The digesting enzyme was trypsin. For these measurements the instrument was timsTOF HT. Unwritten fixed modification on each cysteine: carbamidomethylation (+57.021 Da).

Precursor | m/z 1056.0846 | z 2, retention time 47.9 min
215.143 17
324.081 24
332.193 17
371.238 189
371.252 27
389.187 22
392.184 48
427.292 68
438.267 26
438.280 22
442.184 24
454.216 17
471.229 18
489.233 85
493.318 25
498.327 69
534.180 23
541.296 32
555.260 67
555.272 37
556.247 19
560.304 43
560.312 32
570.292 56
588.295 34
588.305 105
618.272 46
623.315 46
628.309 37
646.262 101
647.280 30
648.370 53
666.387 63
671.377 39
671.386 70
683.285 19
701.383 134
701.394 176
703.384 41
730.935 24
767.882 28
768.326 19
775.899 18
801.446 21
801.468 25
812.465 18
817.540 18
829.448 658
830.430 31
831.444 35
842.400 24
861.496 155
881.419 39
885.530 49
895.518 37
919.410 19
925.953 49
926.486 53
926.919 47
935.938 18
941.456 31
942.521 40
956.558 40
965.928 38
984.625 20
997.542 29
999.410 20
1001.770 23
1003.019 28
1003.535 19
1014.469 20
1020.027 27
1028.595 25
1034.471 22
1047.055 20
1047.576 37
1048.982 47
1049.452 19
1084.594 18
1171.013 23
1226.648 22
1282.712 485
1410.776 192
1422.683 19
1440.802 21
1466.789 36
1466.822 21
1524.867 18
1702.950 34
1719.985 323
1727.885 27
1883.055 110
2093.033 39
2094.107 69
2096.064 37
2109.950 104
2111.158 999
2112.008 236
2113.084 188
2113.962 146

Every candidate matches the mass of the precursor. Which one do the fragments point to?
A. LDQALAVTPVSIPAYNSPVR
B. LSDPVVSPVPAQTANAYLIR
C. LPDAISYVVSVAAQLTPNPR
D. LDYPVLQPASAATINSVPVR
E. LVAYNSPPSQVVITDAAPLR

Option D.

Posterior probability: 0.99
Peak labels:
371.238,y3
671.386,y6
885.530,y8
956.558,y9
1282.712,y13
1410.776,y14
1719.985,y17
1883.055,y18
392.184,b3
489.233,b4
588.305,b5
701.383,b6
829.448,b7
997.542,b9
1226.648,b12
1440.802,b14
1702.950,y17-NH3
471.229,b4-H2O
570.292,b5-H2O
560.312,a5
1047.576,precursor-NH3^2
2111.158,precursor